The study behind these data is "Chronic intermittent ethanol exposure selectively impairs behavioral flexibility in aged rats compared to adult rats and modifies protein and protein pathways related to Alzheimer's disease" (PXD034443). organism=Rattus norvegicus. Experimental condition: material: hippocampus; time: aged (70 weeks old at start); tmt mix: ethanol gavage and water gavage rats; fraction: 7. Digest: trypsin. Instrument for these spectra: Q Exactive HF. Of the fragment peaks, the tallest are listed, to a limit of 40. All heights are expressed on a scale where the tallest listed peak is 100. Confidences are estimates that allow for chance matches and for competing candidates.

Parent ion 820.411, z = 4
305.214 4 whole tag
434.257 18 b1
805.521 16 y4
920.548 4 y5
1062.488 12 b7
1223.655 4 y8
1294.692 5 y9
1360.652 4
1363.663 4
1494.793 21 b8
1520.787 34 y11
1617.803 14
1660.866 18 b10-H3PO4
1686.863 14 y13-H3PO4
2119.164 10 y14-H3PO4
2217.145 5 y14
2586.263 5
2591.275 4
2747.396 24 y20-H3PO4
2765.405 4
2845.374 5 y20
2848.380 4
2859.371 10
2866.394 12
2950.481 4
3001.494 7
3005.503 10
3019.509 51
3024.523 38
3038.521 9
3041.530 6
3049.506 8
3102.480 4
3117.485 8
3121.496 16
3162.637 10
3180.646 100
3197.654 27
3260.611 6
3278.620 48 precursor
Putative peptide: [TMTpro]-EPGEETDK[TMTpro]PS[Phospho]PEASSEDTK[TMTpro]PR - 90%
Modified residues: a TMTpro tag on the N-terminus, a TMTpro tag on K8, phosphorylation on S10 and a TMTpro tag on K19
Formula: C117[13C]21H224N29[15N]6O53P
Bond coverage: 8 of 20
Source protein: Opioid growth factor receptor-like protein 1 (Ogfrl1, Q4KLH3)
Species: Rattus norvegicus
Measured neutral mass: 3277.615 Da